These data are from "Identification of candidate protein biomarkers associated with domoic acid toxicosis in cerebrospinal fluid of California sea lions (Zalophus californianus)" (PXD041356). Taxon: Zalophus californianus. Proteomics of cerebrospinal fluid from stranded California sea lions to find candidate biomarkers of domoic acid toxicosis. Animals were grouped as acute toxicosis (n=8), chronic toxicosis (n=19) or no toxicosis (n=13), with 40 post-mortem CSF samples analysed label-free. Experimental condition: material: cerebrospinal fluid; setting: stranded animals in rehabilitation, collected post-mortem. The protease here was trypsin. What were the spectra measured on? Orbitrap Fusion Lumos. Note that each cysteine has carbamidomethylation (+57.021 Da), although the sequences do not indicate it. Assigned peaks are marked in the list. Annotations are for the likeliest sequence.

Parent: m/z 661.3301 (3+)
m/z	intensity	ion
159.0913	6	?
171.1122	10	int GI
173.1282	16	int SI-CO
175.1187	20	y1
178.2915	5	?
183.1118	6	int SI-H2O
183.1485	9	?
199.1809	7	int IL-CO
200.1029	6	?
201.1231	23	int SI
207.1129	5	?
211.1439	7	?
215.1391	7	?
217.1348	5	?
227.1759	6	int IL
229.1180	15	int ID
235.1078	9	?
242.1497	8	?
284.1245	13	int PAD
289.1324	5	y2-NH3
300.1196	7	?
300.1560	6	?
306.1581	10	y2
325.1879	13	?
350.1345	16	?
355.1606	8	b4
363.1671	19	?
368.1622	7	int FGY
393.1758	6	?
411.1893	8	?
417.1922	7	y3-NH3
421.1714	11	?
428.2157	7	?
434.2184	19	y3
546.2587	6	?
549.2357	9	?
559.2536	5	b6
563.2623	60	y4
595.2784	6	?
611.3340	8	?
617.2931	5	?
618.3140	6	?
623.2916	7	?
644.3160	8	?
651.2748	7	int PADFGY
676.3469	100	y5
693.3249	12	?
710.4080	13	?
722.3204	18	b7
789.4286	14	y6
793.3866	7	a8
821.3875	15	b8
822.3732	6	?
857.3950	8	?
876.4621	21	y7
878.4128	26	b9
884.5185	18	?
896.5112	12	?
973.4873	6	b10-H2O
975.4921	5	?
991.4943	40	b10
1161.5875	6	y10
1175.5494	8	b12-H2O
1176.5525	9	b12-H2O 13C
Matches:
- APADFGYVGIDSILEQMR (near certain)
Mods: none | Chemical formula: C88H136N22O28S | Matched intensity: 64% | Backbone bonds with an ion: 13 of 17 | Stretches of unproven order: A1-D4, F5-G6